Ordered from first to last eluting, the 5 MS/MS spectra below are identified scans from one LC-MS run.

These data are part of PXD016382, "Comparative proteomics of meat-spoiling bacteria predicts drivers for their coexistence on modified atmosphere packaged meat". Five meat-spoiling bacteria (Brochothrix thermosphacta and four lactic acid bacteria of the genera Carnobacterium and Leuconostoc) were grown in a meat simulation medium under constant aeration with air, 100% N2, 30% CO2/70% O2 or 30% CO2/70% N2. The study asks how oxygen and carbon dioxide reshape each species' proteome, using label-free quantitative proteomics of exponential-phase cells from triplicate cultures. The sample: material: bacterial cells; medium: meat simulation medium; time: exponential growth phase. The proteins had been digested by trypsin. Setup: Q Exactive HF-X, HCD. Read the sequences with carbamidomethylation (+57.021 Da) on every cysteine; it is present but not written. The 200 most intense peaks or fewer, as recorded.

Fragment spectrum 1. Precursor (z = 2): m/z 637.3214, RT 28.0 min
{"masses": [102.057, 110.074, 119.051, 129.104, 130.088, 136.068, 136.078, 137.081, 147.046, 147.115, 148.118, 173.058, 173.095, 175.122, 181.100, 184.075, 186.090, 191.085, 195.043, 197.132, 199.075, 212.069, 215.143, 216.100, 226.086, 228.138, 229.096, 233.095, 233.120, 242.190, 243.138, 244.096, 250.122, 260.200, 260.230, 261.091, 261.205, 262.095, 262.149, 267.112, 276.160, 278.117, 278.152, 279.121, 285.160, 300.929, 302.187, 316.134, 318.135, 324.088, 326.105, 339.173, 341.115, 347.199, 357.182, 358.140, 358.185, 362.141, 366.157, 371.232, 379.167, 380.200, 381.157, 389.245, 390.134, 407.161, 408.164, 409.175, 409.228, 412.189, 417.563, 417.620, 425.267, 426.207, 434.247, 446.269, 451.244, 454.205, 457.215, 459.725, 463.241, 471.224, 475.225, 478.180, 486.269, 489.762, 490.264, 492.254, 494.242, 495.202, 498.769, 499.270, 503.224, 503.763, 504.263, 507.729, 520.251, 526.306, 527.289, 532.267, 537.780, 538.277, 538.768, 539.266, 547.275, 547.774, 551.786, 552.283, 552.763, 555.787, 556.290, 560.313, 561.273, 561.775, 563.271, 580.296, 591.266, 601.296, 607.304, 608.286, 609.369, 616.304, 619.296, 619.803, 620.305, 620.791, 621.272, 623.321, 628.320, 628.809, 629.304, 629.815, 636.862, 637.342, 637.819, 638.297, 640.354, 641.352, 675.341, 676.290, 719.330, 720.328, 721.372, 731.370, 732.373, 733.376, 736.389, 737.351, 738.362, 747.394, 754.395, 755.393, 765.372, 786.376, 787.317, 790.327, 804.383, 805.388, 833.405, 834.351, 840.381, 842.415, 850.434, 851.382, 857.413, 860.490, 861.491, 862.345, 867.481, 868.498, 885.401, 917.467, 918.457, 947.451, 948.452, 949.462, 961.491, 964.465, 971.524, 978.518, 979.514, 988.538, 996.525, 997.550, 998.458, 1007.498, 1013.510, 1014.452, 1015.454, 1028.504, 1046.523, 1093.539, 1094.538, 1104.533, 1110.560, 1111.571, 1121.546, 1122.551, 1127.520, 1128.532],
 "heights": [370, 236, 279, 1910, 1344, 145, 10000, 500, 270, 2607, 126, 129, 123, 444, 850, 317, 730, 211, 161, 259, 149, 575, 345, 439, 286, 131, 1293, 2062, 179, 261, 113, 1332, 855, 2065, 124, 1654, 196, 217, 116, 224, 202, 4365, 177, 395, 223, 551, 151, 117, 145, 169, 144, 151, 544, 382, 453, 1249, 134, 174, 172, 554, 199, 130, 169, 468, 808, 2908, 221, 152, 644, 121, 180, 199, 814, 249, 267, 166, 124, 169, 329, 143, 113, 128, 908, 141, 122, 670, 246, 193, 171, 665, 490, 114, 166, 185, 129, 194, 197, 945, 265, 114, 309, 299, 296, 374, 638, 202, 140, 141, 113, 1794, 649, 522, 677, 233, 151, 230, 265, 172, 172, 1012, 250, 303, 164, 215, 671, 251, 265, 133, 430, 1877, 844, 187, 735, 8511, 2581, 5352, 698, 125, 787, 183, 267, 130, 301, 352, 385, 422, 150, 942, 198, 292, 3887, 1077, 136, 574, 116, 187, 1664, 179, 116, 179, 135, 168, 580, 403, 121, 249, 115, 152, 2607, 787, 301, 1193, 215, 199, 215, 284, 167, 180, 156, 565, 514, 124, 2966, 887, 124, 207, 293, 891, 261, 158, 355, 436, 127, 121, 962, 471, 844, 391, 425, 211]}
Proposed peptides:
1) YNEINNHEIK (prob. 99%)
Elemental formula: C55H84N16O19 | Bonds covered: 9 of 9 | Species: Carnobacterium maltaromaticum | Observed mass: 1272.628 Da
Fragment matches: 102.06 imm E | 110.07 imm H | 129.10 y1-H2O | 130.09 y1-NH3 | 136.08 imm Y | 137.08 imm Y 13C | 147.12 y1 | 148.12 y1 13C | 215.14 int(EI-CO) | 216.10 int(NE-CO) | 226.09 int(NE-H2O) | 228.14 int(IN) | 229.10 int(NN) | 242.19 y2-H2O | 243.14 int(EI) | 244.10 int(NE) | 250.12 a2 | 260.20 y2 | 261.09 b2-NH3 | 261.21 y2 13C | 262.10 b2-NH3 13C | 267.11 int(HE) | 278.12 b2 | 279.12 b2 13C | 339.17 int(NEI-H2O) | 357.18 int(NEI) | 358.19 int(NEI) 13C | 366.16 int(NNH) | 371.23 y3-H2O | 379.17 a3 | 380.20 int(HEI) | 381.16 int(NHE) | 389.25 y3 | 390.13 b3-NH3 | 407.16 b3 | 408.16 b3 13C | 434.25 y7 2+ | 471.22 int(NEIN) | 489.76 y8-H2O 2+ | 490.26 y8-H2O 2+ 13C | 492.25 a4 | 494.24 int(NHEI) | 495.20 int(NNHE) | 498.77 y8 2+ | 499.27 y8 2+ 13C | 503.22 b4-NH3 | 507.73 b8 2+ | 520.25 b4 | 526.31 y4 | 547.28 y9-NH3 2+ | 547.77 y9-NH3 2+ 13C | 555.79 y9 2+ | 556.29 y9 2+ 13C | 623.32 y5-NH3 | 628.32 prec-H2O 2+ | 628.81 prec-NH3 2+ | 640.35 y5 | 641.35 y5 13C | 736.39 y6-H2O | 754.40 y6 | 755.39 y6 13C | 867.48 y7 | 885.40 b7 | 978.52 y8-H2O | 979.51 y8-H2O 13C | 996.53 y8 | 1093.54 y9-NH3 | 1094.54 y9-NH3 13C | 1110.56 y9 | 1111.57 y9 13C | 1127.52 b9 | 1128.53 b9 13C
Probably co-isolated: ANVQIKDEDLK, charge 2, m/z 636.85; its peaks: 186.09 b2 | 285.16 b3 | 747.39 y6 | 860.49 y7 | 988.54 y8 | 1013.51 b9

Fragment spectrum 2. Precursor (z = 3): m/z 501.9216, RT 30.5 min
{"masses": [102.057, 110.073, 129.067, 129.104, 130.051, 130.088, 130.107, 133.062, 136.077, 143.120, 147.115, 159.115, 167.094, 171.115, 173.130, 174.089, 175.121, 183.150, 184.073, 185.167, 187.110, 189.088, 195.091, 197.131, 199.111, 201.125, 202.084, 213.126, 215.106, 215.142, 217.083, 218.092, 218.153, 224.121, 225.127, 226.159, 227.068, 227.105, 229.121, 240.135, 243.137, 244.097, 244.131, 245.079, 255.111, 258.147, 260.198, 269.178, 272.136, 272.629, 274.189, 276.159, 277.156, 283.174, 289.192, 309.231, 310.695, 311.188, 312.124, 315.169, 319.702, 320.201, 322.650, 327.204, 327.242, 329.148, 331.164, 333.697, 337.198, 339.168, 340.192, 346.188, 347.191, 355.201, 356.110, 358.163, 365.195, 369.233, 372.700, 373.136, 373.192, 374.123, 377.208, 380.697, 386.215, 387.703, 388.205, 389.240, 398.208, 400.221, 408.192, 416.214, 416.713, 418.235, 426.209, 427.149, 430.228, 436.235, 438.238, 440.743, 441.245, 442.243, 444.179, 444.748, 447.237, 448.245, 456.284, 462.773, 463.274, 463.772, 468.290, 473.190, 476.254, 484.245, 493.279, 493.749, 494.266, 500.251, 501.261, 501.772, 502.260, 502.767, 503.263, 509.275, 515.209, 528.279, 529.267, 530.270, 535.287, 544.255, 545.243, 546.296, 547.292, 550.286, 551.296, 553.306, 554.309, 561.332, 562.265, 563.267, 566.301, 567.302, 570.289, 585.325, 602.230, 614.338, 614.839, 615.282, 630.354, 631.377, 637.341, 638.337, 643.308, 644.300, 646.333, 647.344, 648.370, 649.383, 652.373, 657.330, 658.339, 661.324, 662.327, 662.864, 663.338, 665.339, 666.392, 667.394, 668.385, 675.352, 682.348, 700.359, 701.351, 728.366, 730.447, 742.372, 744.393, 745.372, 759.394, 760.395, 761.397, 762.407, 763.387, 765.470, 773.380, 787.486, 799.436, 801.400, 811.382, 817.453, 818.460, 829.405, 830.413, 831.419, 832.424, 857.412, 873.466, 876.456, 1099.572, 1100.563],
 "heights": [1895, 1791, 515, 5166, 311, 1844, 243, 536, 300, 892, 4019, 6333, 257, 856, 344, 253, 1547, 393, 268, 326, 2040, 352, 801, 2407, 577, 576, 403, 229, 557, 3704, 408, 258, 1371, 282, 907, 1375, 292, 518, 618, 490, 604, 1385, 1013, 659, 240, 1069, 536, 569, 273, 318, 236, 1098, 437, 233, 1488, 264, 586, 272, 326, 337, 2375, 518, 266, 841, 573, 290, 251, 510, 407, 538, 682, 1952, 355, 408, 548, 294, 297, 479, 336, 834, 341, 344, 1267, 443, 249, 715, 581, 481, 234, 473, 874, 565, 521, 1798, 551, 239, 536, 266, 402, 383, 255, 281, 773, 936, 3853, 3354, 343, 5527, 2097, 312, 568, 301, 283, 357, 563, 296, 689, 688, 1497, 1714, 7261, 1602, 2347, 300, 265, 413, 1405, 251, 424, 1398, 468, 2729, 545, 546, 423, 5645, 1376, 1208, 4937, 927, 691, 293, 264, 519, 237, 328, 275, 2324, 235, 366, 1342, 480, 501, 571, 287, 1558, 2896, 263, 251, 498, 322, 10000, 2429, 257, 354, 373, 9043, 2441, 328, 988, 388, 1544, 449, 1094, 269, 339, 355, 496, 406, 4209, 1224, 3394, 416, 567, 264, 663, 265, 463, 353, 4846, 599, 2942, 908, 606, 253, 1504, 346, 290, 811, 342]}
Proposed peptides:
1) KVVEEDELDTGNR (prob. 90%)
Elemental formula: C61H102N18O26 | Bonds covered: 8 of 12 | Species: Carnobacterium maltaromaticum | Observed mass: 1502.743 Da
Fragment matches: 102.06 imm E | 175.12 y1 | 224.12 y4 2+ | 272.14 y2-NH3 | 272.63 y5-H2O 2+ | 309.23 b3-H2O | 327.24 b3 | 346.19 y3 | 347.19 y3 13C | 447.24 y4 | 456.28 b4 | 529.27 b9 2+ | 544.26 y5-H2O | 545.24 y5-NH3 | 562.27 y5 | 563.27 y5 13C | 675.35 y6 | 682.35 b6-H2O | 700.36 b6 | 829.41 b7 | 830.41 b7 13C | 831.42 b7 13C2 | 832.42 b7 13C3
Probably co-isolated: EINSIATEK, charge 2, m/z 502.77; its peaks: 147.12 y1 | 243.14 b2 | 276.16 y2 | 377.21 y3 | 448.25 y4 | 561.33 y5 | 648.37 y6 | 762.41 y7

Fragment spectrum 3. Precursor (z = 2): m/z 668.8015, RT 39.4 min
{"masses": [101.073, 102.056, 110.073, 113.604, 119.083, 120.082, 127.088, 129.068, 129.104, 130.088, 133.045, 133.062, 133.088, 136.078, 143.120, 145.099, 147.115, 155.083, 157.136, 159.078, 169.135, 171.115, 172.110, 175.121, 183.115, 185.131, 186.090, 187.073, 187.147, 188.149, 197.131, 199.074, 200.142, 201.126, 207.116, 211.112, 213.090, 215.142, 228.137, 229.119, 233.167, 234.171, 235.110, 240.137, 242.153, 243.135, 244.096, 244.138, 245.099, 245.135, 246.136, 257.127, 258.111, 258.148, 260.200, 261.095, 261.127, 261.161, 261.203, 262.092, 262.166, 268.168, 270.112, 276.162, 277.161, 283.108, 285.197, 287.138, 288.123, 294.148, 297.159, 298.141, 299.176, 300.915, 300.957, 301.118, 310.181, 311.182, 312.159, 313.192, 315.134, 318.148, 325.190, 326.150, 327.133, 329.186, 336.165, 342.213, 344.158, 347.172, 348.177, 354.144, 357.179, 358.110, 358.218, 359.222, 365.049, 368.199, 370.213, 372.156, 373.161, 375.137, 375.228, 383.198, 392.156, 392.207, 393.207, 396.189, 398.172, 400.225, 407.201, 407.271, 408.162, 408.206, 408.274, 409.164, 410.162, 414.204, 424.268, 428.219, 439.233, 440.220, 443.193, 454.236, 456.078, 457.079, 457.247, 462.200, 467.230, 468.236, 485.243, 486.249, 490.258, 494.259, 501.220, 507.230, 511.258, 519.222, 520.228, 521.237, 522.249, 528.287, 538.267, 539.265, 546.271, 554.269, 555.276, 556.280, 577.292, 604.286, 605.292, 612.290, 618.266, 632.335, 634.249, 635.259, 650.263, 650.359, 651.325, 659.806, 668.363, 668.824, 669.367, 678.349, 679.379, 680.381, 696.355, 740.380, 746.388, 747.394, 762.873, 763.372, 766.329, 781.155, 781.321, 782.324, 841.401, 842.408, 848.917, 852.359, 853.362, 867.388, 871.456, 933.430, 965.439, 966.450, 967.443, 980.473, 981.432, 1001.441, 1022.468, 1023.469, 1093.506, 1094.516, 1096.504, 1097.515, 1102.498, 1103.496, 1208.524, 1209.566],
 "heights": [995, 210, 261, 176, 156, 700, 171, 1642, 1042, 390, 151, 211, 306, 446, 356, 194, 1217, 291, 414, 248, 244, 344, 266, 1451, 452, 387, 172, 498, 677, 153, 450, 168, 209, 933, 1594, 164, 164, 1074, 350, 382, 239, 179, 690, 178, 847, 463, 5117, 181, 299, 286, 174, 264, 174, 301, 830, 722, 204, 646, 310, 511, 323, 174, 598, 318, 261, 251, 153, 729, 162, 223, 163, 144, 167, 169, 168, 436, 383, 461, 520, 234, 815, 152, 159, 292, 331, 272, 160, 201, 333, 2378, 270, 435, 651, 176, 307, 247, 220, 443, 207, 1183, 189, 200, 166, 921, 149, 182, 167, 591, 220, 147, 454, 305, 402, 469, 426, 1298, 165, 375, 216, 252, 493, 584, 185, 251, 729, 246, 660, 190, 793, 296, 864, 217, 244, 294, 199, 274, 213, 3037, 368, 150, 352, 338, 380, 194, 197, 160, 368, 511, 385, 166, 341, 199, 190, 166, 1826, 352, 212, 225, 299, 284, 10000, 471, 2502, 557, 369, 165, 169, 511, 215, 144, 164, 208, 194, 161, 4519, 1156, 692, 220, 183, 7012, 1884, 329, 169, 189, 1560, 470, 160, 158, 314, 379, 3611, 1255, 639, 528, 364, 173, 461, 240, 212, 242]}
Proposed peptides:
1) GADAGLAFDGDGDR (prob. 99%)
Elemental formula: C54H81N17O23 | Bonds covered: 11 of 13 | Observed mass: 1335.588 Da
Fragment matches: 101.07 a2 | 120.08 imm F | 129.07 b2 | 143.12 int(GL-CO) | 157.14 int(LA-CO) | 159.08 int(AD-CO) | 171.12 int(GL) | 175.12 y1 | 185.13 int(LA) | 187.07 int(AD) | 242.15 int(AGL) | 244.10 b3 | 245.10 b3 13C | 258.11 int(ADA) | 287.14 a4 | 313.19 int(AGLA) | 315.13 b4 | 344.16 a5 | 347.17 y3 | 348.18 y3 13C | 354.14 b5-H2O | 357.18 int(DAGL) | 372.16 b5 | 373.16 b5 13C | 457.25 a6 | 462.20 y4 | 467.23 b6-H2O | 468.24 b6-H2O 13C | 485.24 b6 | 486.25 b6 13C | 519.22 y5 | 520.23 y5 13C | 528.29 a7 | 538.27 b7-H2O | 539.27 b7-H2O 13C | 556.28 b7 | 634.25 y6 | 781.32 y7 | 782.32 y7 13C | 852.36 y8 | 853.36 y8 13C | 965.44 y9 | 966.45 y9 13C | 1022.47 y10 | 1023.47 y10 13C | 1093.51 y11 | 1094.52 y11 13C | 1208.52 y12

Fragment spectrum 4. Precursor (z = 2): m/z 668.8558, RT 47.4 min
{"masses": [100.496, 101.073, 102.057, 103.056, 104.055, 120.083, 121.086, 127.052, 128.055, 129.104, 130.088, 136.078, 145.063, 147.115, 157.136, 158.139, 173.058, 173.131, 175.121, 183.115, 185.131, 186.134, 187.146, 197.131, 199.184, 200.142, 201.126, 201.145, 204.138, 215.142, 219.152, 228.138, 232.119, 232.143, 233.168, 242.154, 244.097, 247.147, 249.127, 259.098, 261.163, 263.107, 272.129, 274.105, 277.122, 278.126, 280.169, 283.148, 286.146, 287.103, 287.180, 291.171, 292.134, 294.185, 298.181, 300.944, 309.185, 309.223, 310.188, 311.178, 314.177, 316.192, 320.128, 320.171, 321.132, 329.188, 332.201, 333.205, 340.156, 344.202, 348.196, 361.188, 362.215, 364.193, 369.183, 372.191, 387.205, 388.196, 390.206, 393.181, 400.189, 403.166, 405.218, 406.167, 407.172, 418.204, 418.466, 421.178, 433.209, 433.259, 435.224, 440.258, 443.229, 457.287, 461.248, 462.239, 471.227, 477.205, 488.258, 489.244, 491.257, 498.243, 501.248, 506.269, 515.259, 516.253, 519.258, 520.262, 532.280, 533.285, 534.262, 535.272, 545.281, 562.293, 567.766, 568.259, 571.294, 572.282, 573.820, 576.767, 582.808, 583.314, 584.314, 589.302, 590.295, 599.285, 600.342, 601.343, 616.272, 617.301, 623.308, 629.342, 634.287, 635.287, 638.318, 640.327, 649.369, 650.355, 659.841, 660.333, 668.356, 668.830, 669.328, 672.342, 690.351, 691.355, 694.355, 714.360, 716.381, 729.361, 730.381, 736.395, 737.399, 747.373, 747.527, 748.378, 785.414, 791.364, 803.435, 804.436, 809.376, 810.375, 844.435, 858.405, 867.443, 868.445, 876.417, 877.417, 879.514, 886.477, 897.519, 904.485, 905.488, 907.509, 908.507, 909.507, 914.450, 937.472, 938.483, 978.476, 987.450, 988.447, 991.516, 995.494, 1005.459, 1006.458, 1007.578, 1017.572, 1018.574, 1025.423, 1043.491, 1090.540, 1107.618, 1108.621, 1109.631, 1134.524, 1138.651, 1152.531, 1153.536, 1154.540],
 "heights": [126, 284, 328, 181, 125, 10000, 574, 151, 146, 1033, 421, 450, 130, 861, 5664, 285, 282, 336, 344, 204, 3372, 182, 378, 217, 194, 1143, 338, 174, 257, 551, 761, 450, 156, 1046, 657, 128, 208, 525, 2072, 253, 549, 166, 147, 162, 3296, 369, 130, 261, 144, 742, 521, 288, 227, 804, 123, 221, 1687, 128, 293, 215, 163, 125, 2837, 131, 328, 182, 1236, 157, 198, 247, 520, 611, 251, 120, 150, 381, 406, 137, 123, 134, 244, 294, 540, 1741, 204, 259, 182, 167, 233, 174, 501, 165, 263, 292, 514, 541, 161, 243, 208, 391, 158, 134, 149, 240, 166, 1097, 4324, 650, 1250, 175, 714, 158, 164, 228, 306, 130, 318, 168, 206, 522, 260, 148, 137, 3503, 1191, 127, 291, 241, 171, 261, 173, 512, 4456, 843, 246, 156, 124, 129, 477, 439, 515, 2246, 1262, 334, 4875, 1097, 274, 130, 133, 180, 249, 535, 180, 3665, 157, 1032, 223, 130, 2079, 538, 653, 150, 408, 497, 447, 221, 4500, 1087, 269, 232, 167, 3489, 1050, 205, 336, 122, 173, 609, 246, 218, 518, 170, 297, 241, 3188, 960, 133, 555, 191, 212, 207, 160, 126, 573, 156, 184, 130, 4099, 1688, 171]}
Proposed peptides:
1) GDFLTITGPSGSGK (prob. 90%)
Elemental formula: C58H93N15O21 | Bonds covered: 12 of 13 | Species: Carnobacterium maltaromaticum | Observed mass: 1335.697 Da
Fragment matches: 120.08 imm F | 121.09 imm F 13C | 129.10 y1-H2O | 130.09 y1-NH3 | 145.06 a2 | 147.12 y1 | 173.06 b2 | 204.14 y2 | 286.15 y7-H2O 2+ | 291.17 y3 | 292.13 a3 | 298.18 int(TIT-H2O) | 316.19 int(TIT) | 320.13 b3 | 321.13 b3 13C | 344.20 int(FLT-H2O) | 348.20 y4 | 362.22 int(FLT) | 405.22 a4 | 418.20 y5-NH3 | 433.21 b4 | 435.22 y5 | 506.27 a5 | 515.26 y6-NH3 | 516.25 b5-H2O | 532.28 y6 | 533.29 y6 13C | 534.26 b5 | 571.29 y7-H2O | 572.28 y7-NH3 | 573.82 y12-H2O 2+ | 589.30 y7 | 629.34 b6-H2O | 659.84 prec-H2O 2+ | 660.33 prec-NH3 2+ | 672.34 y8-H2O | 690.35 y8 | 691.36 y8 13C | 730.38 b7-H2O | 803.44 y9 | 804.44 y9 13C | 886.48 y10-H2O | 904.49 y10 | 905.49 y10 13C | 1017.57 y11 | 1018.57 y11 13C

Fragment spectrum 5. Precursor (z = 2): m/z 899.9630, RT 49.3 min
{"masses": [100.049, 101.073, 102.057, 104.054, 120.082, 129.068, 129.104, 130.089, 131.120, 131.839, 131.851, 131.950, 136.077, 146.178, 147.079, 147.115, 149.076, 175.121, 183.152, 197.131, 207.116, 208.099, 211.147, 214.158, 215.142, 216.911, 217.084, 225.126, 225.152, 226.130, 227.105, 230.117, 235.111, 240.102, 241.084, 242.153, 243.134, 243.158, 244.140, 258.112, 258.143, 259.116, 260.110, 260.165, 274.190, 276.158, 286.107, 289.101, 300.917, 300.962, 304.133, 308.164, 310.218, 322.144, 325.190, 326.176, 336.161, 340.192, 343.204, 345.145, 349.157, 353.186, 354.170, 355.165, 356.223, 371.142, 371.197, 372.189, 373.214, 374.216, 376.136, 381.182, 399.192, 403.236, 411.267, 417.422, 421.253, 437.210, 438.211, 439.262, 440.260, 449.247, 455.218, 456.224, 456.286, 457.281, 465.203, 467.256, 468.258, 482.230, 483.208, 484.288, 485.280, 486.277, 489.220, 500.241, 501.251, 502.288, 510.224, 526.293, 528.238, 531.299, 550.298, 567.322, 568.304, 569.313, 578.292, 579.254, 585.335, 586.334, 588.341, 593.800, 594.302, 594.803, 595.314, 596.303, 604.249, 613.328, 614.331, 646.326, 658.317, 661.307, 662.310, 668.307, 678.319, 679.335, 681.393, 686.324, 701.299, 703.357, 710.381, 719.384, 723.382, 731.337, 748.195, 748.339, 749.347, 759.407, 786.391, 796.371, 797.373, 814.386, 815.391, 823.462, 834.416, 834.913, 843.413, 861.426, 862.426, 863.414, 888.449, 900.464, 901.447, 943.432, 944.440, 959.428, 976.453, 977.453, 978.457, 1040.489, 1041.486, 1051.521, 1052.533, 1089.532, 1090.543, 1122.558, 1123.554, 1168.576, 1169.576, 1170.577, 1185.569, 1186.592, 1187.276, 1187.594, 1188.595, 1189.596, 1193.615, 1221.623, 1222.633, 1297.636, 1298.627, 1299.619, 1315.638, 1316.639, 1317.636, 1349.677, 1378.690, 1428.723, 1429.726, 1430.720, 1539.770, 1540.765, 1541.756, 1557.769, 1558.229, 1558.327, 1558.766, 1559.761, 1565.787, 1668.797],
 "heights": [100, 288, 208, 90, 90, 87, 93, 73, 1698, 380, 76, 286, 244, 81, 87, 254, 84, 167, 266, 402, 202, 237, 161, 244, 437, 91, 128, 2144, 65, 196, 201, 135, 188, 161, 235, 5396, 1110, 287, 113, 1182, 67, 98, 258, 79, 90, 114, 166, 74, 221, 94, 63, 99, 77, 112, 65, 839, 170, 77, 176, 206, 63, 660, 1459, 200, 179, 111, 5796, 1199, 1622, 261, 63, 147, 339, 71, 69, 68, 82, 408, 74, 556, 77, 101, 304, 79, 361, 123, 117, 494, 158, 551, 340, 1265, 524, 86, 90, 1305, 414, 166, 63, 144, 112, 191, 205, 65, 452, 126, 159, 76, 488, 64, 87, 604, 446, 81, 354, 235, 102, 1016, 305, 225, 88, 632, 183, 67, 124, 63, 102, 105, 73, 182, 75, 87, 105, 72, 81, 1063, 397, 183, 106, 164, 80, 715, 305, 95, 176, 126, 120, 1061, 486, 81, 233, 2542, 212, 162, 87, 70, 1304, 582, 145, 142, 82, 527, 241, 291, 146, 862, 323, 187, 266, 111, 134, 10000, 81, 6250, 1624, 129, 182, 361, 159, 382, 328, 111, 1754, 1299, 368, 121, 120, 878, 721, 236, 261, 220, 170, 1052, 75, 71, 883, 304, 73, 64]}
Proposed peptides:
1) LQELEPIDLSCQPEK (prob. 99%)
Elemental formula: C77H127N19O28S | Bonds covered: 13 of 14 | Species: Carnobacterium maltaromaticum | Observed mass: 1797.911 Da
Fragment matches: 101.07 imm Q | 102.06 imm E | 129.10 y1-H2O | 130.09 y1-NH3 | 147.12 y1 | 183.15 int(PI-CO) | 211.15 int(PI) | 214.16 a2 | 225.13 b2-NH3 | 226.13 b2-NH3 13C | 227.11 int(EP) | 230.12 int(QE-CO) | 240.10 int(QE-H2O) | 242.15 b2 | 243.16 b2 13C | 258.11 int(QE) | 259.12 int(QE) 13C | 276.16 y2 | 289.10 int(CQ) | 326.18 int(PID) | 340.19 int(LEP) | 343.20 a3 | 353.19 b3-H2O | 354.17 b3-NH3 | 355.17 int(QPE) | 371.20 b3 | 373.21 y3 | 374.22 y3 13C | 376.14 int(SCQ) | 439.26 int(PIDL) | 455.22 int(EPID) | 456.22 int(EPID) 13C | 456.29 a4 | 467.26 b4-NH3 | 468.26 b4-NH3 13C | 484.29 b4 | 489.22 int(LSCQ) | 500.24 int(QELE) | 526.29 int(PIDLS) | 585.34 a5 | 586.33 a5 13C | 593.80 y10 2+ | 594.30 y10 2+ 13C | 594.80 y10 2+ 13C2 | 595.31 b5-H2O | 596.30 b5-NH3 | 613.33 b5 | 614.33 b5 13C | 658.32 y11 2+ | 661.31 y5 | 662.31 y5 13C | 686.32 int(PIDLSC) | 710.38 b6 | 748.34 y6 | 749.35 y6 13C | 823.46 b7 | 834.42 y14-H2O 2+ | 834.91 y14-H2O 2+ 13C | 843.41 y14 2+ | 861.43 y7 | 862.43 y7 13C | 959.43 y8-NH3 | 976.45 y8 | 977.45 y8 13C | 978.46 y8 13C2 | 1089.53 y9 | 1090.54 y9 13C | 1168.58 y10-H2O | 1169.58 y10-NH3 | 1170.58 y10-NH3 13C | 1186.59 y10 | 1187.59 y10 13C | 1188.60 y10 13C2 | 1189.60 y10 13C3 | 1297.64 y11-H2O | 1315.64 y11 | 1316.64 y11 13C | 1317.64 y11 13C2 | 1428.72 y12 | 1429.73 y12 13C | 1430.72 y12 13C2 | 1539.77 y13-H2O | 1540.77 y13-H2O 13C | 1541.76 y13-H2O 13C2 | 1557.77 y13 | 1558.77 y13 13C | 1559.76 y13 13C2 | 1668.80 y14-NH3